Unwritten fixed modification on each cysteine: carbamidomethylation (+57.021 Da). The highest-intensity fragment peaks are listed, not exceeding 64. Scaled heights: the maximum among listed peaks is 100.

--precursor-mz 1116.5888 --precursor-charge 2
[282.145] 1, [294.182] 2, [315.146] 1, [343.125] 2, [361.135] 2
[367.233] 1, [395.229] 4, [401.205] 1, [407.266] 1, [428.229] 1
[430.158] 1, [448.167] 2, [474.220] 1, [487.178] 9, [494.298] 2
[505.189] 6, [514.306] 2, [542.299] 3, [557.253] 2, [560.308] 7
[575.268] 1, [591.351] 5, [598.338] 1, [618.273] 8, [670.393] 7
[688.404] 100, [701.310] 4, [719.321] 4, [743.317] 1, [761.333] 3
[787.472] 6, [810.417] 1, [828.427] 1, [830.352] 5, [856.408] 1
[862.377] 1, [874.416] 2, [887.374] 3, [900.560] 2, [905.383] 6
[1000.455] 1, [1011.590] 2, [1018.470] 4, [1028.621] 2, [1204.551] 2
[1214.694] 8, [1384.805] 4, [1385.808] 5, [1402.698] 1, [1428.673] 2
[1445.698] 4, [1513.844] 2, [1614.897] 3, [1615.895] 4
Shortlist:
1. [+43.0058]-TTDSGLTEGIWQLVPPSLFK, probability 90%
Formula: C102H158N24O32 | Explained intensity: 90% | Cleavages seen: 16 of 19 | Source protein: BRCA1-A complex subunit RAP80 (UIMC1, Q96RL1) | Location: 147-166 | Taxon: Homo sapiens | Neutral mass: 2231.163 Da | Order not fixed by the main ion series: T1-D3, F19-K20
Peak annotations:
- y2, 294.18
- y3, 407.27
- y4, 494.30
- y5, 591.35
- y6, 688.40
- y7, 787.47
- y8, 900.56
- y9, 1028.62
- y10, 1214.69
- y12, 1384.81
- y13, 1513.84
- y14, 1614.90
- b3, 361.14
- b4, 448.17
- b5, 505.19
- b6, 618.27
- b7, 719.32
- b9, 905.38
- b10, 1018.47
- b11, 1204.55
- b13, 1445.70
- y6-H2O, 670.39
- y9-NH3, 1011.59
- b3-H2O, 343.13
- b4-H2O, 430.16
- b5-H2O, 487.18
- b7-H2O, 701.31
- b8-H2O, 830.35
- b9-H2O, 887.37
- b10-H2O, 1000.46
- b13-NH3, 1428.67
- internal-PPS, 282.15
- internal-WQ, 315.15
- internal-PPSL, 395.23
- internal-GLTE, 401.21
- internal-IWQ, 428.23
- internal-PPSLF, 542.30
- y12 13C, 1385.81
- y14 13C, 1615.90

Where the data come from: Biological source: Homo sapiens. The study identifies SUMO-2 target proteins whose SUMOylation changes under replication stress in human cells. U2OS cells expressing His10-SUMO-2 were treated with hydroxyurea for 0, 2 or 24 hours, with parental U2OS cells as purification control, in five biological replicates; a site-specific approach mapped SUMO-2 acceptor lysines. The sample: strain: U2OS; treatment: hydroxyurea; time: 24 h; extract: His10-SUMO-2 conjugate purification (denaturing). The digesting enzyme was trypsin. Fragment ions were generated by HCD.